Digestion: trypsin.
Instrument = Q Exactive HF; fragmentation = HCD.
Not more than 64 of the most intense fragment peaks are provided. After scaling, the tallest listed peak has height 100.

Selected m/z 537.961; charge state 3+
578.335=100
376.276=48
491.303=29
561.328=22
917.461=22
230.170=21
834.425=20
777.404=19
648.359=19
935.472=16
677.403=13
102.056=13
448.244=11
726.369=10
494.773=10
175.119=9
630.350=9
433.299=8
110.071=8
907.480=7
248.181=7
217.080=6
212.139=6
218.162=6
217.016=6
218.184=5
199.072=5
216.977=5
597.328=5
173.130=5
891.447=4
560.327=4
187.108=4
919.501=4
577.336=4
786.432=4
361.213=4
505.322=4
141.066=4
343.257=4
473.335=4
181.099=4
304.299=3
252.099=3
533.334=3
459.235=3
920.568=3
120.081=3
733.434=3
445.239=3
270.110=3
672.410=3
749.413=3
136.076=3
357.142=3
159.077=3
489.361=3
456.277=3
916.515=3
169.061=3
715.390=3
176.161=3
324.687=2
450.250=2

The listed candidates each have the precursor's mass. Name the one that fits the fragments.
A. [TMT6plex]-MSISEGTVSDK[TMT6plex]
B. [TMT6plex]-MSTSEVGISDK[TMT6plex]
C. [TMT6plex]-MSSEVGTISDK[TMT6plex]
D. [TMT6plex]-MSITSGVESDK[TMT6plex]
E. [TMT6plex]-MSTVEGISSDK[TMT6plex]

Which one? A, [TMT6plex]-MSISEGTVSDK[TMT6plex]. A count of matched b and y ions gives 11 for A, 5 for B, 5 for C, 7 for D and 8 for E.

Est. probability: 0.99
Fragment annotation:
578.335,y3
376.276,y1
491.303,y2
561.328,b3
917.461,b7-18
230.170,cleaved tag
834.425,b6
777.404,b5
648.359,b4
935.472,b7
677.403,y4
102.056,E immonium
448.244,b2
630.350,b4-18
907.480,a7
217.080,internal-SE
199.072,internal-SE-18
560.327,y3-18
187.108,internal-VS
361.213,b1
141.066,internal-GT-18
533.334,a3
749.413,a5
159.077,internal-GT